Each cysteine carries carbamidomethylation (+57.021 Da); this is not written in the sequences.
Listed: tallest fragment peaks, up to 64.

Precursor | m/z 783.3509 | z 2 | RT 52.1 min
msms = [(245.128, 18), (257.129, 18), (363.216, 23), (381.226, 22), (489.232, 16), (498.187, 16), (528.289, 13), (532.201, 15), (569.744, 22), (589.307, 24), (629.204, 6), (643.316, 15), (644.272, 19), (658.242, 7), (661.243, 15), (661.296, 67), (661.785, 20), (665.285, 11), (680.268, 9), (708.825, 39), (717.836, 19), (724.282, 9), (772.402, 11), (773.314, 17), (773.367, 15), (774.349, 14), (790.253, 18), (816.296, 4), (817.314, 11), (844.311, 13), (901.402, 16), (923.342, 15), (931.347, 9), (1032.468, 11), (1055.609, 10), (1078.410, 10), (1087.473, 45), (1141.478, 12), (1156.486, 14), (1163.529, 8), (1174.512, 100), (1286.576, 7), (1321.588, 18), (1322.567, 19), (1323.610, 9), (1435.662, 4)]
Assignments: 381.23 [y3], 528.29 [y4], 643.32 [y5], 901.40 [y7], 1087.47 [y9], 1174.51 [y10], 1321.59 [y11], 661.30 [y11 2+], 717.84 [y12 2+], 245.13 [b2], 665.29 [b6], 363.22 [y3-H2O], 1156.49 [y10-H2O], 708.83 [y12-H2O 2+], 774.35 [prec-H2O 2+]
Match: MLFSGEEEDFHPK
P(correct): 0.99
PTMs: none
Formula: C70H100N16O23S
Error: +0.3 ppm
From protein: Tellurite resistance protein TerC (SAMN05444388_10590, A0A1M5NQ22)
Location: 155-167
Precursor neutral mass: 1564.687 Da
Order not shown by the fragments: G5-E6, H11-K13

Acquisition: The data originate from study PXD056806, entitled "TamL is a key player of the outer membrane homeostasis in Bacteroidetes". Organism: Flavobacterium johnsoniae. Proteolysis was carried out with trypsin. Tandem mass spectra were obtained on timsTOF Pro.